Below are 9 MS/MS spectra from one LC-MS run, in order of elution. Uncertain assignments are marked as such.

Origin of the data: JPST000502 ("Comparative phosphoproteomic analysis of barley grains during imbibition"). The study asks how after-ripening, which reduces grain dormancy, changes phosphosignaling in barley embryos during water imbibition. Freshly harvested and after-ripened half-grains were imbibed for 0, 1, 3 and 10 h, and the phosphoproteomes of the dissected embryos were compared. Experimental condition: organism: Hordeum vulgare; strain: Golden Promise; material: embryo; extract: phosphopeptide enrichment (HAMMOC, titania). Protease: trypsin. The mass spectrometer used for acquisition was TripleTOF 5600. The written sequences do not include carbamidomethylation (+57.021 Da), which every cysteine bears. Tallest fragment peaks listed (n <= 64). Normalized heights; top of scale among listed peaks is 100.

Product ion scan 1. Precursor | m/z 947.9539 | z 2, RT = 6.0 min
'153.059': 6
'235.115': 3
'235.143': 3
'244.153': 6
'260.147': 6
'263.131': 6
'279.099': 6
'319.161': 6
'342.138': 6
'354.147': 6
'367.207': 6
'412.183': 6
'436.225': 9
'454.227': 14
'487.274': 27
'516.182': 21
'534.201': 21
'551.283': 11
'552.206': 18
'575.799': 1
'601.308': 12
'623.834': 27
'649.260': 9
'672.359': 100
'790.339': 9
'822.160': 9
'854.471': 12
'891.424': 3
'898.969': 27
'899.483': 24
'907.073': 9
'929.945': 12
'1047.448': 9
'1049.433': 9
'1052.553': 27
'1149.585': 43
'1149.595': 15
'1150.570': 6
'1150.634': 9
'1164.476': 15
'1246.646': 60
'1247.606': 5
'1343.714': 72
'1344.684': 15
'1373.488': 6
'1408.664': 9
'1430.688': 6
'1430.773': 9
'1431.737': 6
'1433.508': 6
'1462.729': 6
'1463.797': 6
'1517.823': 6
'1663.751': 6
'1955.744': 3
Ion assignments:
y_6+ 601.308
y_11+ 1052.553
y_12+ +P 1149.595
y_13+ +P 1246.646
y_13++ 623.834
y_14+ +P 1343.714
y_14++ 672.359
y_18++ 891.424
b_5+ 552.206
b_6+ +P 649.260
b_14+ 1408.664
b_17+ +PAS 1663.751
b_5-H3PO4+ 454.227
b_5-H2O+ 534.201
b_6-H3PO4+ 551.283
p-H3PO4++ 898.969
Hits:
#1 LPS[Phospho]SSPPPPTGPVNPASGR [45%]
#2 LPSSS[Phospho]PPPPTGPVNPASGR [30%]
#3 LPSS[Phospho]SPPPPTGPVNPASGR [10%]

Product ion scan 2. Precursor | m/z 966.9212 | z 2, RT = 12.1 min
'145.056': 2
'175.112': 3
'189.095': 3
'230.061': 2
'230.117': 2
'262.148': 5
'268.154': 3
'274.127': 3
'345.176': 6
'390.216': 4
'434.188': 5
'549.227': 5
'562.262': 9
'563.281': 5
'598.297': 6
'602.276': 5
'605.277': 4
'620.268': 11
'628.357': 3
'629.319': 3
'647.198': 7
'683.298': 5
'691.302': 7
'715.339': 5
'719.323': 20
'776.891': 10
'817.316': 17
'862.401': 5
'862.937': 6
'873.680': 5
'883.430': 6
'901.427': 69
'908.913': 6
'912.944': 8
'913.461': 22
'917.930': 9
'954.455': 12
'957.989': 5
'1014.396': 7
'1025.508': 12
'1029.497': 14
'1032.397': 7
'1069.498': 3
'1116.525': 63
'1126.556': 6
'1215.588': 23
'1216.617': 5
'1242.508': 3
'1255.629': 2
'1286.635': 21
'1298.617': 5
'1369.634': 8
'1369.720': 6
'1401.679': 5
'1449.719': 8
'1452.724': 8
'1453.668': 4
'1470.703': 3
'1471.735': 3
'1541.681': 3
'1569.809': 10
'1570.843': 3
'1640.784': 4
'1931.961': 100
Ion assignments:
y_2+ +SR 262.148
y_6+ 562.262
y_7+ +E 691.302
y_9+ +PL 901.427
y_10+ +Q 1029.497
y_11+ +S 1116.525
y_12+ +V 1215.588
y_13+ +A 1286.635
y_14+ +Y 1449.719
b_5+ 647.198
b_7+ +AV 817.316
b_9+ +SQ 1032.397
y_9-H2O+ 883.430
b_5-H3PO4+ 549.227
b_6-H3PO4+ 620.268
b_7-H3PO4+ 719.323
b_9-H2O+ 1014.396
b_14-H3PO4+ 1401.679
p-H3PO4++ 917.930
Hits:
#1 SST[Phospho]QYAVSQPLEGAGDSR [40%]
#2 S[Phospho]STQYAVSQPLEGAGDSR [30%]
#3 SS[Phospho]TQYAVSQPLEGAGDSR [25%]

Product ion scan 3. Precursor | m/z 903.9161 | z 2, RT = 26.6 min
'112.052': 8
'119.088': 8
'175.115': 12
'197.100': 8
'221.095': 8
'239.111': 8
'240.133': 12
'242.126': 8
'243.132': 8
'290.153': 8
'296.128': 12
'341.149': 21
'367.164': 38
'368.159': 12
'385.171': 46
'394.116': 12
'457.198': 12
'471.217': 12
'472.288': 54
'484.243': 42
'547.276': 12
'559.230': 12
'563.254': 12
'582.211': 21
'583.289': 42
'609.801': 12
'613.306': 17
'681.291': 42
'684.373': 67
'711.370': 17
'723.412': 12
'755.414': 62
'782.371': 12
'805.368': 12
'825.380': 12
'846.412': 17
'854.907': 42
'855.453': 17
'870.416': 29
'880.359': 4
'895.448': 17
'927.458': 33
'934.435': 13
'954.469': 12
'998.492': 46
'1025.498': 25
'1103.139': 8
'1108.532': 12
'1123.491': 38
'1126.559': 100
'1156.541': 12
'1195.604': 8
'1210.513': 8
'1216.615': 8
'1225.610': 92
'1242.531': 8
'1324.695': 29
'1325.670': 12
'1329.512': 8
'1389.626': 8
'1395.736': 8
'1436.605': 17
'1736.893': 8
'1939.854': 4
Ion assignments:
y_4+ 472.288
y_6+ +PD 684.373
y_7+ +A 755.414
y_8+ +D 870.416
y_9+ +G 927.458
y_10+ +A 998.492
y_11+ +Q 1126.559
y_12+ +V 1225.610
y_12++ 613.306
y_13+ +V 1324.695
y_14+ +A 1395.736
b_5+ 582.211
b_6+ +V 681.291
b_11+ 1123.491
y_11-H2O+ 1108.532
b_4-H3PO4+ 385.171
b_5-H3PO4+ 484.243
b_7-H3PO4+ 711.370
b_10-H3PO4+ 954.469
b_11-H3PO4+ 1025.498
internal GDAP 341.149
Hits:
#1 [Acetyl]-S[Phospho]TTAVVQAGDAPDPTVR [75%]
#2 [Acetyl]-STT[Phospho]AVVQAGDAPDPTVR [15%]
#3 [Acetyl]-ST[Phospho]TAVVQAGDAPDPTVR [5%]

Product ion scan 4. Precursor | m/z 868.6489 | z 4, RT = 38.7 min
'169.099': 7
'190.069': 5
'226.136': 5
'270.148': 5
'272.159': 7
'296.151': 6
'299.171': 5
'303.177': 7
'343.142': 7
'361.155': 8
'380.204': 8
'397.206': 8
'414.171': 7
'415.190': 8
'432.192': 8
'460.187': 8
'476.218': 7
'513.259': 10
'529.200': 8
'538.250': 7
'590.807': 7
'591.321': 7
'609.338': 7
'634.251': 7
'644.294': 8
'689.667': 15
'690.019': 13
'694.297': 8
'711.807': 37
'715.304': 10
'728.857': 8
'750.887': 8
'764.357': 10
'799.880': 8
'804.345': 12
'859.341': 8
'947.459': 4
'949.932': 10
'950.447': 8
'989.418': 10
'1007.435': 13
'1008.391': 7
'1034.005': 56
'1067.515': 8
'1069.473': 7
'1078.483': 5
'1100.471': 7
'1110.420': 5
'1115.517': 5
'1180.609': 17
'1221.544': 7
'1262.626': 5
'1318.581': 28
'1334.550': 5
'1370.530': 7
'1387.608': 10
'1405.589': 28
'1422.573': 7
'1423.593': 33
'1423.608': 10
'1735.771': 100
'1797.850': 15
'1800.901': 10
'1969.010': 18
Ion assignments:
y_8++ 538.250
y_12++ 728.857
y_13++ +A 764.357
y_14++ +A 799.880
y_17+ +GAA 1797.850
y_20++ +PAT 1034.005
y_20+++ 689.667
b_3+ +SSW 361.155
b_4+ +A 432.192
b_6+ +DS 634.251
b_8+ +VA 804.345
b_10+ +NA 989.418
b_13+ +EES 1334.550
b_14+ +A 1405.589
y_14-H3PO4++ 750.887
y_18-H3PO4+ 1800.901
y_20-H3PO4+ 1969.010
b_3-H2O+ 343.142
b_4-H2O+ 414.171
b_5-H2O+ 529.200
b_7-H2O+ 715.304
b_11-H2O+ 1100.471
internal PAT 270.148
internal SWAD 460.187
Hits:
#1 SSWADSVANAEESAPATGAAAAPVANHQNS[Phospho]RPTR [50%]
#2 SSWADSVANAEESAPATGAAAAPVANHQNSRPT[Phospho]R [35%]

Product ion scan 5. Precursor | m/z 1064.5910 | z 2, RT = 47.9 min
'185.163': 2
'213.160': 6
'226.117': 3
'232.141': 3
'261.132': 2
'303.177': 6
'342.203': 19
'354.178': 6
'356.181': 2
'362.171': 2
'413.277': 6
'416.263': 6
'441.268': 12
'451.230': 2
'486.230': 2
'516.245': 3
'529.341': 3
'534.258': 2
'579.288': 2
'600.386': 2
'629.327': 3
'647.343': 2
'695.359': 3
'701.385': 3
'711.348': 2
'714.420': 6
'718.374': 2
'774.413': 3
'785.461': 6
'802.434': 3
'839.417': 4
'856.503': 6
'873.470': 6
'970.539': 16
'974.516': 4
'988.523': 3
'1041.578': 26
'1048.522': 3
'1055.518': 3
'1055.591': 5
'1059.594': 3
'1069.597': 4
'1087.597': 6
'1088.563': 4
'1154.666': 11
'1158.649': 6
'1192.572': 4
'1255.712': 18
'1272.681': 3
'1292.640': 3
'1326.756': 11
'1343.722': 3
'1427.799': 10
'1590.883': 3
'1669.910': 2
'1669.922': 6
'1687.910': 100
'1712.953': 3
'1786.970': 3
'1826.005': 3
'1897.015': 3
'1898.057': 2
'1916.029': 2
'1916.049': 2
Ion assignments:
y_2+ +GR 232.141
y_3+ +A 303.177
y_4+ +L 416.263
y_5+ +L 529.341
y_6+ +A 600.386
y_7+ +N 714.420
y_8+ +A 785.461
y_9+ +A 856.503
y_10+ +N 970.539
y_11+ +A 1041.578
y_12+ +L 1154.666
y_13+ +T 1255.712
y_14+ +A 1326.756
y_15+ +T 1427.799
y_16+ +Y 1590.883
y_17+ +P 1687.910
y_18+ +V 1786.970
y_19+ +E 1916.029
b_2+ +LV 213.160
b_3+ +E 342.203
b_4+ +V 441.268
b_6+ +PY 701.385
b_7+ +T 802.434
b_8+ +A 873.470
b_9+ +T 974.516
b_10+ +L 1087.597
b_11+ +A 1158.649
b_12+ +N 1272.681
b_13+ +A 1343.722
b_18+ 1826.005
b_19+ +A 1897.015
y_17-H2O+ 1669.910
b_10-H2O+ 1069.597
a_2+ 185.163
a_4+ 413.277
p-H2O++ 1055.591
internal PYT 362.171
internal PYTAT 534.258
internal PYTATL 647.343
Hits:
#1 LVEVPYTATLANAANALLAGR [99%]

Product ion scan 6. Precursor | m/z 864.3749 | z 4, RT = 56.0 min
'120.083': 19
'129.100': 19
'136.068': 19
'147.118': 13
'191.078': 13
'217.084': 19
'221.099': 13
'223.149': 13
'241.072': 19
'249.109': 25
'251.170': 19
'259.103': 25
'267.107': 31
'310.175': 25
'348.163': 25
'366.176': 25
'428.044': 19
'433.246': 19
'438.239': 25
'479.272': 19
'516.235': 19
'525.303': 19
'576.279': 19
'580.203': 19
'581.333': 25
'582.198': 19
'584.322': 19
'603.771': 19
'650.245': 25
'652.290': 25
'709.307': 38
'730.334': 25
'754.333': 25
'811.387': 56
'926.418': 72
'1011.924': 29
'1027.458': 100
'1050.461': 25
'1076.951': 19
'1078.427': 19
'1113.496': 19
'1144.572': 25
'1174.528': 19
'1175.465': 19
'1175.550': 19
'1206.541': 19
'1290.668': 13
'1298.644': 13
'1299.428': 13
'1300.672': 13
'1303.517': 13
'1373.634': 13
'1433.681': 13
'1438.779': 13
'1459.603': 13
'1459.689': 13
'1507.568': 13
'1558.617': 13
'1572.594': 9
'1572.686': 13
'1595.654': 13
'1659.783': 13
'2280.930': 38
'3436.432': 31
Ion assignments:
y_2+ +YK 310.175
y_5+ +GTI 581.333
y_7+ +DD 811.387
y_8+ +D 926.418
y_9+ +T 1027.458
y_10+ +F 1174.528
b_2+ +EH 267.107
b_3+ +V 366.176
b_6+ +IDD 709.307
b_10+ 1206.541
b_10++ 603.771
b_11++ +P 652.290
b_18++ 1011.924
b_20+ +EE 2280.930
y_1-H2O+ 129.100
b_3-H2O+ 348.163
b_5-H2O+ 576.279
b_13-H3PO4++ 730.334
b_27-H2O++ 1507.568
internal TD 217.084
immonium F 120.083
Hits:
#1 EHVIDDPDERPSS[Phospho]PPDGVEEFTDDDGTIYK [75%]
#2 EHVIDDPDERPS[Phospho]SPPDGVEEFTDDDGTIYK [10%]

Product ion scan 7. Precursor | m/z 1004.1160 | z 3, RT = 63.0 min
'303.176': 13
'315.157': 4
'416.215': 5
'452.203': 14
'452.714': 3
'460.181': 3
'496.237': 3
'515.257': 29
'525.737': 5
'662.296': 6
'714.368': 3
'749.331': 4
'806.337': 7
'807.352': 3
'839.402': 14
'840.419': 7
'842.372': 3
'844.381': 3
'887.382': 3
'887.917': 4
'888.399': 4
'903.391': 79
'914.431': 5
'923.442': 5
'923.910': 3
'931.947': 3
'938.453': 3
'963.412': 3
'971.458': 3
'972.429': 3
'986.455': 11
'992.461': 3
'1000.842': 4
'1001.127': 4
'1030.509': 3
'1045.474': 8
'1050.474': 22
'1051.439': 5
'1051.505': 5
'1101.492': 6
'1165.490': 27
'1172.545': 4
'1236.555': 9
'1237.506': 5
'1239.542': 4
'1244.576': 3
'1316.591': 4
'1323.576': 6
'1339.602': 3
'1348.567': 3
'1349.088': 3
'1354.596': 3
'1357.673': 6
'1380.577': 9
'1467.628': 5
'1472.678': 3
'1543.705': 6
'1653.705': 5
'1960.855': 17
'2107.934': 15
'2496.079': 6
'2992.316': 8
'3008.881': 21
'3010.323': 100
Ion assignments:
y_2+ +QR 303.176
y_4+ +PD 515.257
y_5+ +M[Oxidation] 662.296
y_6+ +S 749.331
y_7+ +G 806.337
y_8+ +P 903.391
y_8++ 452.203
y_9+ +F 1050.474
y_9++ 525.737
y_10+ +D 1165.490
y_11+ +A 1236.555
y_12+ +S 1323.576
y_13+ +G 1380.577
y_14+ +S 1467.628
y_16+ +DA 1653.705
y_25++ 1348.567
b_4+ 416.215
b_11+ 1244.576
b_12+ +L 1357.673
b_13+ +D 1472.678
b_14+ +A 1543.705
b_16++ +SG 844.381
b_17++ +S 887.917
b_19+ +AD 1960.855
b_20+ +F 2107.934
b_24+ 2496.079
b_26++ +PD 1354.596
y_8-CH4SO+ 839.402
y_10-CH4SO+ 1101.492
y_13-CH4SO+ 1316.591
y_25-H2O++ 1339.602
b_15-NH3++ 807.352
b_18-H2O++ 914.431
b_19-H3PO4++ 931.947
b_19-NH3++ 972.429
b_20-H2O++ 1045.474
b_24-H2O++ 1239.542
p-H3PO4+++ 971.458
p+ 3010.323
Hits:
#1 SVQTSQS[Phospho]PIHVLDASGSADFPGSM[Oxidation]PDQR [85%]
#2 SVQTS[Phospho]QSPIHVLDASGSADFPGSM[Oxidation]PDQR [10%]

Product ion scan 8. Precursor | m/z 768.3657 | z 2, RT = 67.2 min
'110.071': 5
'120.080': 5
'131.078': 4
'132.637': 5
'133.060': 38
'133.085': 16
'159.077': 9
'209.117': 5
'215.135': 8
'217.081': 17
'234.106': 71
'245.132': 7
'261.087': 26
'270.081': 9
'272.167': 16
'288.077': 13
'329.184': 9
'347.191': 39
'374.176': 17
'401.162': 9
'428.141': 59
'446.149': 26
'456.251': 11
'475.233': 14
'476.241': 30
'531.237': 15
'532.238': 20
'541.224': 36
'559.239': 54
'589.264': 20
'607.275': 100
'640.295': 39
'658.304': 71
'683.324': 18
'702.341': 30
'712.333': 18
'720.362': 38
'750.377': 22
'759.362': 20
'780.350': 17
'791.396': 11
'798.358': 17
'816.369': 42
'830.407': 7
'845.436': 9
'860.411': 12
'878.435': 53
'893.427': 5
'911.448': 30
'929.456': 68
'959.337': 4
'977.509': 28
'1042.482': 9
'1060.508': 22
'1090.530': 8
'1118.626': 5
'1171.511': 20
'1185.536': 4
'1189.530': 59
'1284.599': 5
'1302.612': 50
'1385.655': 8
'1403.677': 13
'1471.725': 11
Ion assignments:
y_1+ +N 133.060
y_2+ +T 234.106
y_3+ +L 347.191
y_4+ +E 476.241
y_5+ +M 607.275
y_6+ +I 720.362
y_7+ +A 791.396
y_8+ +S 878.435
y_9+ +V 977.509
b_2+ +SA 159.077
b_5+ +DGD 446.149
b_6+ +I 559.239
b_7+ +V 658.304
b_9+ +SA 816.369
b_10+ +I 929.456
b_11+ +M 1060.508
b_12+ +E 1189.530
b_13+ +L 1302.612
b_14+ +T 1403.677
y_2-NH3+ 217.081
y_3-H2O+ 329.184
y_5-H2O+ 589.264
y_6-H2O+ 702.341
y_8-H2O+ 860.411
b_5-H2O+ 428.141
b_6-H2O+ 541.224
b_7-H2O+ 640.295
b_9-H2O+ 798.358
b_10-H2O+ 911.448
b_11-H2O+ 1042.482
b_12-H2O+ 1171.511
b_13-H2O+ 1284.599
b_14-H2O+ 1385.655
a_6+ 531.237
p-H2O++ 759.362
internal IM 245.132
internal IME 374.176
Hits:
#1 SADGDIVSAIMELTN [99%]

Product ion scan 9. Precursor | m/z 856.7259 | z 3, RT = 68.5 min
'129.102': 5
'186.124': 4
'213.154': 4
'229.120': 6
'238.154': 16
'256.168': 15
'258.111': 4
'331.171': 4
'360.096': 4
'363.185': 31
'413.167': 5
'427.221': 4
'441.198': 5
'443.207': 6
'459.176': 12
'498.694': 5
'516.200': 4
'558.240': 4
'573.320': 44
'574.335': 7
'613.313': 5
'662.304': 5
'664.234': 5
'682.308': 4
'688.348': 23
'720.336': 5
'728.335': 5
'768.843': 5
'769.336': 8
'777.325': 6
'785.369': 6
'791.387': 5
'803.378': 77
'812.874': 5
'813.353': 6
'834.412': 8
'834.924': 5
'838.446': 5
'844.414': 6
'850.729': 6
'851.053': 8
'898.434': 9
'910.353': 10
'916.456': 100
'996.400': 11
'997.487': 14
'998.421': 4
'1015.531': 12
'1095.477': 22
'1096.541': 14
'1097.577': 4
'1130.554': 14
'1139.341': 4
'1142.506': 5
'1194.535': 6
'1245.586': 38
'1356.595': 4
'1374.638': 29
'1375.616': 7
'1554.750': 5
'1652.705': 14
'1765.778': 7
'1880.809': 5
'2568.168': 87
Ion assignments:
y_3+ +SEK 363.185
y_5+ +PI 573.320
y_6+ +D 688.348
y_7+ +D 803.378
y_8+ +L 916.456
y_9+ +V 1015.531
y_10+ +D 1130.554
y_11+ +D 1245.586
y_12+ +E 1374.638
b_2+ +GK 186.124
b_9+ 996.400
b_10+ +V 1095.477
b_11+ +V 1194.535
b_12++ +E 662.304
b_14++ +DD 777.325
b_15+ +V 1652.705
b_16+ +L 1765.778
b_17+ +D 1880.809
b_18++ +D 998.421
y_1-H2O+ 129.102
y_7-H2O+ 785.369
y_12-H2O+ 1356.595
b_9-H3PO4+ 898.434
b_10-H3PO4+ 997.487
b_12-H3PO4++ 613.313
b_14-H3PO4++ 728.335
b_15-H3PO4+ 1554.750
b_16-H3PO4++ 834.412
p-H2O+++ 850.729
p-NH3+++ 851.053
p+ 2568.168
internal EV 229.120
internal PISE 427.221
internal LDDP 441.198
Hits:
#1 GKQPS[Phospho]TSTEVVEDDVLDDPISEK [40%]
#2 GKQPSTS[Phospho]TEVVEDDVLDDPISEK [30%]
#3 GKQPST[Phospho]STEVVEDDVLDDPISEK [15%]
#4 GKQPSTST[Phospho]EVVEDDVLDDPISEK [10%]